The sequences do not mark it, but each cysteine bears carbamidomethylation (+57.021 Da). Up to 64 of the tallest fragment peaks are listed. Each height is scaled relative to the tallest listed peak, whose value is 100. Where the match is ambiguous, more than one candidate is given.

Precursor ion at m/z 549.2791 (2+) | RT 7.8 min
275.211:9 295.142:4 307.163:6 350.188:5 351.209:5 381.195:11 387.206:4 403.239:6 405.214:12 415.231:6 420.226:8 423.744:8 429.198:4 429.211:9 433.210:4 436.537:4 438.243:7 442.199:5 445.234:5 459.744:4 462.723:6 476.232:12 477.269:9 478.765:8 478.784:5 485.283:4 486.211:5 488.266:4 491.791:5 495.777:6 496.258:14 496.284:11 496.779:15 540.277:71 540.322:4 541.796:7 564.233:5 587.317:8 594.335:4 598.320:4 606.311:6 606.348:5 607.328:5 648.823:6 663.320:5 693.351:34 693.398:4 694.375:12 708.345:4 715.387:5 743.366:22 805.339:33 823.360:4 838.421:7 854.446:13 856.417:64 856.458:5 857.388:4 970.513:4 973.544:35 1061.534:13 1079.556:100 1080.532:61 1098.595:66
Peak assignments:
- y2, 275.211
- b3-H2O, 387.206
- b3, 405.214
- b8²⁺, 476.232
- y4, 477.269
- precursor-H2O²⁺, 540.277
- y5, 606.311
- y6, 693.351
- b7-H2O, 805.339
- b7, 823.360
- y7, 856.417
Best hit: QLYSESDKK, confident
Modified residues: none | Molecular formula: C47H76N12O18 | Monoisotopic mass: 1096.5401 Da | Precursor mass error: +3.3 ppm | Bonds covered: 6 of 8 | Measured neutral mass: 1096.544 Da | Residues whose order the peaks leave open: Q1-L2, S6-D7

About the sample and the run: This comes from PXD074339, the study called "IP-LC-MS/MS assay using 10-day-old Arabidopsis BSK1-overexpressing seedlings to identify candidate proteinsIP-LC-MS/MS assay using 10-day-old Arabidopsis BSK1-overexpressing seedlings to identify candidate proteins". The sample was sourced from Arabidopsis thaliana. The study seeks proteins that interact with the kinase BSK1 in Arabidopsis. Recorded for this sample: material: seedlings; time: 10 days; extract: anti-GFP immunoprecipitation. Proteolysis: trypsin. Recorded with CID fragmentation (instrument: timsTOF Pro).